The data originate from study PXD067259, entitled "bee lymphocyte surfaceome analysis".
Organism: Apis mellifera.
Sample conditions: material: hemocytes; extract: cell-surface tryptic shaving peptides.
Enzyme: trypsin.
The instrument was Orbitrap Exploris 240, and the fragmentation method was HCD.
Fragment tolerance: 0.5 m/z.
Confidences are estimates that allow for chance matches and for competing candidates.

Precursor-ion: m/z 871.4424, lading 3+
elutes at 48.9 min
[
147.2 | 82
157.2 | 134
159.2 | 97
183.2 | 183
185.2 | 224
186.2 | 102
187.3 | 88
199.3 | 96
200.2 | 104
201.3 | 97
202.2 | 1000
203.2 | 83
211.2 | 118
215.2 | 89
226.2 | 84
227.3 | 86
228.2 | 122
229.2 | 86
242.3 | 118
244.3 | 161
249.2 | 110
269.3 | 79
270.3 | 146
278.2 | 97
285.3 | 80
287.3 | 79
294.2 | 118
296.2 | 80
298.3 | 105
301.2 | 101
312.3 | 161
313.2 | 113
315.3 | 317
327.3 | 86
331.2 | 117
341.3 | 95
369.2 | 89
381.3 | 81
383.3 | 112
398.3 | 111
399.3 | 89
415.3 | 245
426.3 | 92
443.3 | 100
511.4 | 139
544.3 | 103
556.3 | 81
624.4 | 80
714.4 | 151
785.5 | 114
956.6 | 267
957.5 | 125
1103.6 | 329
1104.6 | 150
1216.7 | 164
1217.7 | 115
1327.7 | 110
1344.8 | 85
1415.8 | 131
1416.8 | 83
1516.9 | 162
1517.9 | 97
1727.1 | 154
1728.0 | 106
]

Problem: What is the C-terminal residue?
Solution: K, that is, lysine.

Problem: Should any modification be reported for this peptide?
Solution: Negative.

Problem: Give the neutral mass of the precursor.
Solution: With 1.00728 as the proton mass, (m/z − 1.00728) × 3 = 2611.305 Da.

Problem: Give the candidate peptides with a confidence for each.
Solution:
  SNIAGINESPITAQLFGNAGLEHMK (almost certain)

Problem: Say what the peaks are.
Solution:
147.2 y1
202.2 b2
278.2 y2
287.3 a3
298.3 b3-NH3
315.3 b3
369.2 b4-NH3
398.3 y3-NH3
415.3 y3
426.3 b5-NH3
443.3 b5
544.3 y4
556.3 b6
714.4 y6
785.5 y7
956.6 y9
957.5 y9 isotope
1103.6 y10
1104.6 y10 isotope
1216.7 y11
1217.7 y11 isotope
1327.7 y12-NH3
1344.8 y12
1415.8 y13
1416.8 y13 isotope
1516.9 y14
1517.9 y14 isotope
1727.1 y16
1728.0 y16 isotope

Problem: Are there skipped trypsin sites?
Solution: It has none.

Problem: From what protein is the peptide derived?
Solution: Sterol carrier protein 2 (408904, A0A7M7H2V0), residues 140 to 164.

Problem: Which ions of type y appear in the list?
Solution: y1, y2, y3, y4, y6, y7, y9, y10, y11, y12, y13, y14 and y16.